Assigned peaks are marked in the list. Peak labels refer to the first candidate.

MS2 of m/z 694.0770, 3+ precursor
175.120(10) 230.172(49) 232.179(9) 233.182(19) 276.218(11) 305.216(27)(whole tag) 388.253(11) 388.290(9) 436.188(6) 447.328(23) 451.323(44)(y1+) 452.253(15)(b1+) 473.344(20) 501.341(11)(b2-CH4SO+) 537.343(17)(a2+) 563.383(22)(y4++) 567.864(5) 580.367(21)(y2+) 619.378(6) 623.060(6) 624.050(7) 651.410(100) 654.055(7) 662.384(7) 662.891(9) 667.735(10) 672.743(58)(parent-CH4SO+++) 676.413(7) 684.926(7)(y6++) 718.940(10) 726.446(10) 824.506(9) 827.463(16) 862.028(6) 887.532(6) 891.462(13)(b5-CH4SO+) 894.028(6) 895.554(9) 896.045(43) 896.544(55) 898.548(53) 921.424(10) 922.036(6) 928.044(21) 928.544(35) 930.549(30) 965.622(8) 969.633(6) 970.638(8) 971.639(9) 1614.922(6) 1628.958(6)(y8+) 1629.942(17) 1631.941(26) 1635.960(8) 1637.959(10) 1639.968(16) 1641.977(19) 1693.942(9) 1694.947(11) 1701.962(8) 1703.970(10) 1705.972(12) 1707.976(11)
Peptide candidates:
* [+304.2071]-M[+15.9949]IM[+15.9949]QDK[+304.2071]LEK[+304.2071] 90%
Mods: a TMTpro tag on the N-terminus, oxidation on M1, oxidation on M3, a TMTpro tag on K6 and a TMTpro tag on K9 | Formula: C72[13C]21H161N15[15N]6O26S2 | Calculated mass: 2079.1890 Da | Error: +9.7 ppm | Cleavages seen: 5 of 8 | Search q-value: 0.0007 | Observed mass: 2079.209 Da

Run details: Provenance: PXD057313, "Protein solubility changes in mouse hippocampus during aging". The biological material was derived from Mus musculus. Conditions of this sample: run type: fraction series; material: hippocampus; fraction: 8. Proteins were proteolysed with trypsin. Instrument: Orbitrap Exploris 480, HCD.